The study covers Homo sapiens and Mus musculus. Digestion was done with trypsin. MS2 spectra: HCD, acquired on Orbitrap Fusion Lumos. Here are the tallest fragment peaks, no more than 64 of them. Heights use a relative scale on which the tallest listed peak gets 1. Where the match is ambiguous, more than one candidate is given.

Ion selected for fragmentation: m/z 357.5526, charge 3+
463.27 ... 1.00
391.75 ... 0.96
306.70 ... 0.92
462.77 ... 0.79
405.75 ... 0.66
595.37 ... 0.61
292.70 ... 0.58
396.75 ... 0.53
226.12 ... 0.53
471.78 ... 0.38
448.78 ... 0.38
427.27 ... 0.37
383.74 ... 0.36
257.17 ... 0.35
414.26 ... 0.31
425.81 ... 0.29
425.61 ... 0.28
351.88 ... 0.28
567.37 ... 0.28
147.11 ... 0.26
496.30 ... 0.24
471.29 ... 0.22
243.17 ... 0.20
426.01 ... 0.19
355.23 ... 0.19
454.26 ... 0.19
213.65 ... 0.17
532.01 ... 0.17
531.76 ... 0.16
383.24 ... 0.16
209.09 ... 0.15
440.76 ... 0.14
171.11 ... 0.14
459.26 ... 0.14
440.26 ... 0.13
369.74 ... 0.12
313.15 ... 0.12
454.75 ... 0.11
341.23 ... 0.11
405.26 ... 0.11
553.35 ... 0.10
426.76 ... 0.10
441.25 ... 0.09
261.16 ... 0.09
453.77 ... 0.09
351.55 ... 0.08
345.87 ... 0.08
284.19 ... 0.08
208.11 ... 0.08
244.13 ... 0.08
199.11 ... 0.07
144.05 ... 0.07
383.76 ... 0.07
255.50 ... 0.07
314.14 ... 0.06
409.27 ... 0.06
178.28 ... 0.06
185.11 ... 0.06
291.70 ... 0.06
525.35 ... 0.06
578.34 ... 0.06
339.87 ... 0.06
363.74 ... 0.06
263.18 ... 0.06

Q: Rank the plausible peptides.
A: RLRSVPTNK (99%)

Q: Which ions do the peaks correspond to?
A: 147.11 -> y1 | 171.11 -> internal PT-CO | 199.11 -> internal PT | 213.65 -> b3++ | 244.13 -> y2-NH3 | 257.17 -> b4++ | 261.16 -> y2 | 306.70 -> b5++ | 313.15 -> internal PTN | 351.55 -> parent-H2O+++ | 351.88 -> parent-NH3+++ | 355.23 -> b6++ | 396.75 -> b7-H2O++ | 405.75 -> b7++ | 409.27 -> b3-NH3 | 440.26 -> internal RSVP | 453.77 -> b8-H2O++ | 454.26 -> b8-NH3++ | 459.26 -> y4 | 462.77 -> b8++ | 496.30 -> b4-NH3 | 595.37 -> b5-NH3

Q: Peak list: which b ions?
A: b3, b4, b5, b6, b7 and b8.

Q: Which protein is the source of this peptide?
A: ADP-ribosylation factor GTPase-activating protein 3 (ARFGAP3, Q9NP61, Homo sapiens), residues 15 to 23 (not unique: other genes encoding it, 1).

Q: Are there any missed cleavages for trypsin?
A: The enzyme failed to cut after R1 and R3, giving a count of 2.